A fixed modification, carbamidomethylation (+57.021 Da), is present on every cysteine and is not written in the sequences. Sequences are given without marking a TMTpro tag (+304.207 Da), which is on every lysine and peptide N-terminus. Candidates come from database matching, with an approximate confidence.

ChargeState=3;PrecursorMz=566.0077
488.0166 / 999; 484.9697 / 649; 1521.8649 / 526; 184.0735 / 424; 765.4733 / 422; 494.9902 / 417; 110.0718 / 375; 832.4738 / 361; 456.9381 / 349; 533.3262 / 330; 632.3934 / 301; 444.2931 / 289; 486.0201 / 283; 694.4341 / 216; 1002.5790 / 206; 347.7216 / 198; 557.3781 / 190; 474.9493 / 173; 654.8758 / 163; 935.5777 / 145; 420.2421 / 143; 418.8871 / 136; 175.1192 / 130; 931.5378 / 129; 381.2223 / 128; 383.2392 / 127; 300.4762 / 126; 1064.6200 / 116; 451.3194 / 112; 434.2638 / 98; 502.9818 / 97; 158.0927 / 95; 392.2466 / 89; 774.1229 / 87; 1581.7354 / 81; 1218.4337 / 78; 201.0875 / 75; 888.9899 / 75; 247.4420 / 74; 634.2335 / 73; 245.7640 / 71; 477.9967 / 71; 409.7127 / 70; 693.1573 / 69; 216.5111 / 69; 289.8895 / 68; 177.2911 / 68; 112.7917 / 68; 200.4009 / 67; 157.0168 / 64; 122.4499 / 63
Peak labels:
110.07 imm(H)
158.09 y1-NH3
175.12 y1
347.72 y6++
383.24 y7++
392.25 a1
420.24 b1
444.29 y4
533.33 b2
557.38 y5
632.39 b3
694.43 y6
765.47 y7
832.47 b5
931.54 b6
935.58 y9
1002.58 b7
1064.62 y10
Candidate: DLVEAVAHILGVR
Match confidence: very high
Modified residues: only the fixed ones
Mass error: +0.5 ppm
Bonds covered: 10 of 12
Protein match: Fatty acid synthase (FASN, A0A9F2R282)
Location: 2130-2142
Precursor neutral mass: 1695.001 Da

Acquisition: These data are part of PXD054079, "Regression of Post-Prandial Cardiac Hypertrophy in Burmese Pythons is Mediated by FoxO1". The sample was obtained from Python bivittatus. Sample conditions: material: heart ventricle tissue; mixed: pooled feeding timepoints (TMT multiplex). Digestion of the proteins employed trypsin. Spectrometer: Q Exactive HF-X. These are deconvoluted peaks, so an ion of higher charge, the precursor included, can appear at its 1+ m/z.